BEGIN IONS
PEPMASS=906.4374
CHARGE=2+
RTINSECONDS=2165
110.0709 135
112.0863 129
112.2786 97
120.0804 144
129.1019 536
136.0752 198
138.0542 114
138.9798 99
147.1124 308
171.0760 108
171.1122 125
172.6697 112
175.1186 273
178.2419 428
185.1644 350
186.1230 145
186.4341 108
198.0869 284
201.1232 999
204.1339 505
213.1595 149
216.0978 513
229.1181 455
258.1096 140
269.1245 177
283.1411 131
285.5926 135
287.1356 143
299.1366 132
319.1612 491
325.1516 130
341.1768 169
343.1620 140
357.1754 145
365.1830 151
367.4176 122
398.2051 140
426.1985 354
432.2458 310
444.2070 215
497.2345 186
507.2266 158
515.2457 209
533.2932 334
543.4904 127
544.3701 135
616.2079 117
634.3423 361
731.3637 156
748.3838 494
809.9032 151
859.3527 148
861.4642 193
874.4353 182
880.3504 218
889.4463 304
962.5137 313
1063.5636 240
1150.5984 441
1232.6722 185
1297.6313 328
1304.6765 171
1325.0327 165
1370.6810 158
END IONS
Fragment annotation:
y1-H2O 129.1019
y1 147.1124
y2-H2O 186.1230
internal NT-H2O 198.0869
a2 201.1232
y2 204.1339
internal NT 216.0978
b2 229.1181
internal NTA-H2O 269.1245
internal NTA 287.1356
y3 319.1612
b3-H2O 325.1516
b3 343.1620
b4-H2O 426.1985
y4 432.2458
b4 444.2070
b5-H2O 497.2345
b5 515.2457
y5 533.2932
y6 634.3423
y7-NH3 731.3637
y7 748.3838
y8 861.4642
prec-CH4SO++ 874.4353
y9 962.5137
y10 1063.5636
y11 1150.5984
y12 1297.6313
y13-CH4SO 1304.6765
Proposed sequence: DINTAM(ox)STTLNTTLDGK (prob. 0.50); DINTAM(ox)STTINTTLDGK (prob. 0.50)
Leucine and isoleucine cannot be told apart here.
Precursor neutral mass: 1810.860 Da

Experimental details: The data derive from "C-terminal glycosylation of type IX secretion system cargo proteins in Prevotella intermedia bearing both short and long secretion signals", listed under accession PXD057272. The material is from Prevotella intermedia ATCC 25611 = DSM 20706. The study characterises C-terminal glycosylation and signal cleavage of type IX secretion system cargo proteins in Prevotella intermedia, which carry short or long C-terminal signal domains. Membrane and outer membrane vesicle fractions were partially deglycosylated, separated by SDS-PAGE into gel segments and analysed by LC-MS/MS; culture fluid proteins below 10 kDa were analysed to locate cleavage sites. Sample conditions: strain: ATCC 25611; medium: brain-heart infusion and tryptic soy broth with hemin, vitamin K and cysteine; time: 24 h growth. Digestion was done with trypsin. Data were collected on Orbitrap Fusion Lumos.